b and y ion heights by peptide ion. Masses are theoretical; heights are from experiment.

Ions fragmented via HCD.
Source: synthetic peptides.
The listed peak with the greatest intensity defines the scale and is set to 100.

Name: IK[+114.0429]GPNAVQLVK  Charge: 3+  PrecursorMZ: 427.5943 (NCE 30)
147.113   50 = y1
244.166   3 = y4++
246.181   42 = y2
255.655   2 = b4++
293.700   8 = y5++
312.677   10 = b5++
348.195   9 = b6++
356.229   15 = b2
359.265   35 = y3
413.251   20 = b3
434.766   3 = y8++
463.277   2 = y9++
487.324   100 = y4
510.303   10 = b4
584.346   6 = y10++
586.392   61 = y5
624.346   40 = b5
657.429   33 = y6
695.383   73 = b6
771.472   9 = y7
794.452   6 = b7
868.525   3 = y8
922.510   4 = b8
925.547   13 = y9

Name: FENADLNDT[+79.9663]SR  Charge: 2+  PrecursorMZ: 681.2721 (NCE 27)
175.119   7 = y1
262.151   27 = y2
277.118   87 = b2
391.161   45 = b3
443.165   6 = y3
462.198   17 = b4
486.195   2 = y8++
543.217   9 = y9++
558.192   13 = y4
577.225   18 = b5
607.738   7 = y10++
672.235   49 = y5
690.309   7 = b6
785.319   50 = y6
900.346   84 = y7
919.379   2 = b8
971.383   42 = y8
1085.426   100 = y9
1214.469   6 = y10

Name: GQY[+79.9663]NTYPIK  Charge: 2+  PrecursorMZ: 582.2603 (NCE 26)
147.113   24 = y1
186.087   43 = b2
260.197   7 = y2
357.250   100 = y3
429.117   19 = b3
520.313   17 = y4
543.160   4 = b4
553.750   10 = y8++
621.361   11 = y5
644.208   7 = b5
735.404   23 = y6
807.271   15 = b6
904.324   1 = b7
978.433   88 = y7
1017.408   4 = b8

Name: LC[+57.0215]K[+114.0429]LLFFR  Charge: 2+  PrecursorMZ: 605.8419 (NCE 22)
175.119   34 = y1
274.122   67 = b2
322.187   39 = y2
469.256   82 = y3
516.260   47 = b3
549.300   100 = y7++
582.340   39 = y4
629.344   31 = b4
695.424   50 = y5
742.428   56 = b5
889.496   32 = b6
937.562   100 = y6
1036.565   23 = b7

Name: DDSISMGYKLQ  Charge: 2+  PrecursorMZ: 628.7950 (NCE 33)
147.076   62 = y1
231.061   78 = b2
260.160   22 = y2
318.093   100 = b3
388.255   52 = y3
431.177   5 = b4
551.319   13 = y4
608.340   46 = y5
706.271   1 = b7
739.381   18 = y6
826.413   60 = y7
939.497   5 = y8
1026.529   2 = y9

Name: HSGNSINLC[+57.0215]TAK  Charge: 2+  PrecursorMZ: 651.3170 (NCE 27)
147.113   12 = y1
218.150   10 = y2
225.098   58 = b2
319.198   12 = y3
355.664   3 = b7++
396.163   6 = b4
412.206   9 = b8++
479.228   18 = y4
483.195   8 = b5
578.264   7 = b11++
582.788   3 = y11++
592.312   8 = y5
596.279   6 = b6
706.355   17 = y6
710.322   15 = b7
819.439   7 = y7
823.406   14 = b8
906.471   14 = y8
983.436   11 = b9
1020.514   13 = y9
1077.536   77 = y10
1084.484   6 = b10
1155.521   18 = b11
1164.568   100 = y11

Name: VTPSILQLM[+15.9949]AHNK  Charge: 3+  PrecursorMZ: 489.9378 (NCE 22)
201.123   15 = b2
542.303   2 = y9++
585.819   3 = y10++
616.287   1 = y5
634.345   100 = y11++
684.869   5 = y12++
729.371   1 = y6
857.430   1 = y7

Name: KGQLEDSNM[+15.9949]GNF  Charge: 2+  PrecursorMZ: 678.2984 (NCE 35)
166.086   60 = y1
186.124   17 = b2
280.129   25 = y2
314.182   25 = b3
337.151   6 = y3
427.266   47 = b4
436.709   10 = b8++
510.227   61 = b9++
538.737   6 = b10++
556.309   37 = b5
671.336   51 = b6
758.368   29 = b7
872.411   100 = b8
1019.446   14 = b9
1076.468   17 = b10
1190.511   7 = b11

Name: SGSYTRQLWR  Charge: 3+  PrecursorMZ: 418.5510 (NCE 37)
145.061   41 = b2
175.119   100 = y1
361.198   41 = y2
379.725   8 = y5++
430.248   62 = y6++
474.282   21 = y3
511.780   37 = y7++
555.296   60 = y8++
583.807   56 = y9++
602.341   40 = y4

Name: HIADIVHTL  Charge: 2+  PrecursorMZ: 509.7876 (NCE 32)
132.102   5 = y1
233.150   22 = y2
251.150   88 = b2
322.187   6 = b3
370.208   55 = y3
393.716   55 = b7++
437.214   28 = b4
444.240   34 = b8++
469.277   7 = y4
550.298   42 = b5
582.361   5 = y5
649.367   100 = b6
697.388   4 = y6
768.425   37 = y7
786.426   6 = b7
881.509   12 = y8

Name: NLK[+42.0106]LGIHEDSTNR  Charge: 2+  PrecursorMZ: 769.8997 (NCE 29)
175.119   7 = y1
228.134   11 = b2
341.218   4 = b6++
398.240   74 = b3
429.689   4 = y7++
477.242   25 = y4
511.324   13 = b4
514.741   3 = y9++
568.345   13 = b5
571.283   15 = y10++
592.269   12 = y5
656.336   85 = y11++
681.429   8 = b6
712.878   14 = y12++
721.311   25 = y6
818.488   8 = b7
858.370   58 = y7
947.531   3 = b8
971.454   18 = y8
1028.476   100 = y9
1062.558   5 = b9
1141.560   73 = y10
1311.665   22 = y11